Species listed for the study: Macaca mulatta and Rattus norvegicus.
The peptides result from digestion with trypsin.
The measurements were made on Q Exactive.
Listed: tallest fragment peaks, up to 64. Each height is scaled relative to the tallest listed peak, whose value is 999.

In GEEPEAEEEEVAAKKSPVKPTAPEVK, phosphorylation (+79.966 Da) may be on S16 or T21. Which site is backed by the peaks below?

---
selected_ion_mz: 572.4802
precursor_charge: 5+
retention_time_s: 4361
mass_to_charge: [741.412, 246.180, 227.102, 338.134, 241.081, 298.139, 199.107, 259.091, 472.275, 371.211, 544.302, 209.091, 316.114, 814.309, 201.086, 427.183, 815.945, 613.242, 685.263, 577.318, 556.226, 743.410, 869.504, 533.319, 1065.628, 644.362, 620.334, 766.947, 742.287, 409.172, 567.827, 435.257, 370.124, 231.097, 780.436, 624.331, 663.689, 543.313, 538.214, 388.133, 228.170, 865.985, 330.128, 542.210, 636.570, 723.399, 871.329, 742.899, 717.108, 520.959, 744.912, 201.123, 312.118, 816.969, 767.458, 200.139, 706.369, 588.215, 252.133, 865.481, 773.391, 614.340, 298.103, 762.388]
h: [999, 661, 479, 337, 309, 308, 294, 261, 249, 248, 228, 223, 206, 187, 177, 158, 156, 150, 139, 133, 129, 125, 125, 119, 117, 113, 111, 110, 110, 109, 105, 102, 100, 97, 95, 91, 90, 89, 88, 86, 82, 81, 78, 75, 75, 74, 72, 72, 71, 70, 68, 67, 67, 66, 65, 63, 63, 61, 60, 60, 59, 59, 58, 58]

Site = S16; peptide = GEEPEAEEEEVAAKKS[+79.9663]PVKPTAPEVK. S16 accounts for y7++ at 371.211, y7+ at 741.412 and y8+ at 869.504, which T21 cannot do.

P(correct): 99%
Fragment annotation: y2+ at 246.180; y4+ at 472.275; y5+ at 543.313; y6+ at 644.362; y7+ at 741.412; y7++ at 371.211; y8+ at 869.504; y8++ at 435.257; y10+ at 1065.628; y10++ at 533.319; y13++ at 744.912; y14++ at 780.436; y15++ at 815.945; y15+++ at 544.302; y16++ at 865.481; y16+++ at 577.318; y17+++ at 620.334; y19+++ at 706.369; b3+ at 316.114; b5+ at 542.210; b6+ at 613.242; b7+ at 742.287; b8+ at 871.329; y2-H2O+ at 228.170; y7-H2O+ at 723.399; y11-H3PO4++ at 567.827; b3-H2O+ at 298.103; int. PT at 199.107; int. AK at 200.139; int. EA at 201.086; int. EP-H2O at 209.091; int. EP at 227.102; int. EE-CO at 231.097; int. EE-H2O at 241.081; int. EE at 259.091; int. PEA at 298.139; int. EAE-H2O at 312.118; int. EAE at 330.128; int. EEE-H2O at 370.124; int. EEE at 388.133; int. EPEA at 427.183; int. PEAEE at 556.226; int. PEAEEE at 685.263; y16++ isotope at 865.985